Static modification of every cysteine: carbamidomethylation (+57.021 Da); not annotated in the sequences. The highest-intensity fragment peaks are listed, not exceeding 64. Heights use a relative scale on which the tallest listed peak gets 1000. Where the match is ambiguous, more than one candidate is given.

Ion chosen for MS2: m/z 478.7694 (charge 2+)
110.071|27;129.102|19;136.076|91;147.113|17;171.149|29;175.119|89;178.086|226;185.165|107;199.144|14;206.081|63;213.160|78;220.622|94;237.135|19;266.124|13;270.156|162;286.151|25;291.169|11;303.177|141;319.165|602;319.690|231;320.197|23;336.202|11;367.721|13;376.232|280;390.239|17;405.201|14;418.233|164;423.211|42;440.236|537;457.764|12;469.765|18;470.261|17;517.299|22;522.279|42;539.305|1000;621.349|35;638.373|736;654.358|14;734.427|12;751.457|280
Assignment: (ac)-YLVVHQR [0.90]
Theoretical neutral mass: 955.5240 Da
Precursor mass error: +0.3 ppm
Backbone bonds with an ion: 6 of 6
Observed mass: 955.524 Da
Order not fixed by the main ion series: none
What each peak is: {"imm H": 110.071, "imm Y": 136.076, "int VV-CO": 171.149, "y1": 175.119, "a1": 178.086, "int LV-CO": 185.165, "int VV": 199.144, "b1": 206.081, "int LV": 213.160, "int VH": 237.135, "int HQ": 266.124, "y4^2": 270.156, "y2-NH3": 286.151, "a2": 291.169, "y2": 303.177, "b2": 319.165, "y5^2": 319.690, "int VVH": 336.202, "y6-NH3^2": 367.721, "y6^2": 376.232, "a3": 390.239, "b3": 418.233, "y3-NH3": 423.211, "y3": 440.236, "prec-H2O^2": 469.765, "prec-NH3^2": 470.261, "b4": 517.299, "y4-NH3": 522.279, "y4": 539.305, "y5-NH3": 621.349, "y5": 638.373, "b5": 654.358, "y6-NH3": 734.427, "y6": 751.457}

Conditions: Conditions of this sample: run type: standard; material: synthetic tryptic peptide pool. MS instrument: Orbitrap Fusion ETD | fragmentation: HCD. The sample consists of synthetic peptides.